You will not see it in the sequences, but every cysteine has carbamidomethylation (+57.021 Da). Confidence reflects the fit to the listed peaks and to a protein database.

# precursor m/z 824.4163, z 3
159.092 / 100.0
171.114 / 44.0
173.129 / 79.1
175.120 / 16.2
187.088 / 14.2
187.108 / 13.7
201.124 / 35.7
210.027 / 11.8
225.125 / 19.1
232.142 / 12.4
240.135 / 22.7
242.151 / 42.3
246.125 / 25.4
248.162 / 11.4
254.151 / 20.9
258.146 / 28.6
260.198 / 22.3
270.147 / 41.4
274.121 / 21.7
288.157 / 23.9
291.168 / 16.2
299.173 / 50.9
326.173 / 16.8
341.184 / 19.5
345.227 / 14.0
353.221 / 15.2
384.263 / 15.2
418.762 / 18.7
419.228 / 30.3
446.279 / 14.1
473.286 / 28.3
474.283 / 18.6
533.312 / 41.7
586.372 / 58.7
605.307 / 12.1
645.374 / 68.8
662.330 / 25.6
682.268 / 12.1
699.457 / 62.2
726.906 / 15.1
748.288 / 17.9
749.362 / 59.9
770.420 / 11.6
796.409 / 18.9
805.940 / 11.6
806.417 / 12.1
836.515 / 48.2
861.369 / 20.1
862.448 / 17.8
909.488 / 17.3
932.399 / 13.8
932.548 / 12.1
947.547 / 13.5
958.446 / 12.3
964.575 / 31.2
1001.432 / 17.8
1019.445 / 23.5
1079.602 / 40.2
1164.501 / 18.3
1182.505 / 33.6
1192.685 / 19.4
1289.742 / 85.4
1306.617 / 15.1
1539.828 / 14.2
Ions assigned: 175.120 -> y1, 232.142 -> y2, 345.227 -> y3, 473.286 -> y4, 586.372 -> y5, 699.457 -> y6, 836.515 -> y7, 418.762 -> y7(2+), 964.575 -> y8, 1079.602 -> y9, 1192.685 -> y10, 1289.742 -> y11, 645.374 -> y11(2+), 726.906 -> y12(2+), 1539.828 -> y13, 770.420 -> y13(2+), 805.940 -> y14(2+), 748.288 -> b6, 861.369 -> b7, 1019.445 -> b9, 1182.505 -> b10, 947.547 -> y8-NH3, 1001.432 -> b9-H2O, 1164.501 -> b10-H2O, 171.114 -> LG internal, 242.151 -> IQ internal, 299.173 -> QLG internal, 326.173 -> PLD internal
Best hit: KDDMEELASYPLDQHLIQLGR
Estimated confidence: 99%
PTMs: none; Chemical formula: C107H171N29O36S; Precursor mass error: +4.4 ppm; Matched intensity: 49%; Organism: Homo sapiens; Residues the ladder does not order: K1-E6

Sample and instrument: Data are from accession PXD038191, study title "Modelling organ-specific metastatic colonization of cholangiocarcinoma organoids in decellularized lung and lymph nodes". organism=Homo sapiens. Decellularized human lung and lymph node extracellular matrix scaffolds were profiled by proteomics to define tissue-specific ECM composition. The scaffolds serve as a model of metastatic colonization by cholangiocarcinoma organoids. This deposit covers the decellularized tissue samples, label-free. Conditions of this sample: material: decellularized lung tissue. For digestion, trypsin was used. Peptides were fragmented with HCD and the spectra were recorded on Orbitrap Fusion Lumos.